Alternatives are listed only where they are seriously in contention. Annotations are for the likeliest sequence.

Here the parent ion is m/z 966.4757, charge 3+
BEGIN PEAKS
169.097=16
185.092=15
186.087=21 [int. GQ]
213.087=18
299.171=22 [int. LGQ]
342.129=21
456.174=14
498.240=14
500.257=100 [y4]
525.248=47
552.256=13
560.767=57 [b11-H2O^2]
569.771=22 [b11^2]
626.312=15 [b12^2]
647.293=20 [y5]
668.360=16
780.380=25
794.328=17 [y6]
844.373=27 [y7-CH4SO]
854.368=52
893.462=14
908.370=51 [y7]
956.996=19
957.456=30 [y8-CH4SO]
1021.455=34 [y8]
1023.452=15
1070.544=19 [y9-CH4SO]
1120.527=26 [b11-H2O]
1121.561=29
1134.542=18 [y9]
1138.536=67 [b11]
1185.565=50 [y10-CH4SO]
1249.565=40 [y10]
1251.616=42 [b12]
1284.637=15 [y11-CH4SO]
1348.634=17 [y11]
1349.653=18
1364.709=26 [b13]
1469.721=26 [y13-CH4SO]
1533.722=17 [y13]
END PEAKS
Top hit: DAENKPVEGTPILGQVDILNM(+15.99)M(+15.99)PNNR
How sure: high
PTMs: oxidation on M21 and oxidation on M22
Chemical formula: C121H201N35O43S2
Precursor mass error: -0.2 ppm
Source protein: Peptidase (CUB97_05920, A0A2M8M9C2)
Residues: 432-457
Protein's organism: Prevotella intermedia
Order not fixed by the main ion series: D1-P11, G14-Q15, P23-R26

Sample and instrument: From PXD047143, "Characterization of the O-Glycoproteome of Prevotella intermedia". Sample origin: Prevotella intermedia ATCC 25611 = DSM 20706. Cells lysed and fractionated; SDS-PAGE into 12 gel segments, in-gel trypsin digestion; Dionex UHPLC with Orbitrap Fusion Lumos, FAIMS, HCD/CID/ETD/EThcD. The sample: strain: ATCC 25611. Digestion was done with trypsin. MS instrument: Orbitrap Fusion Lumos.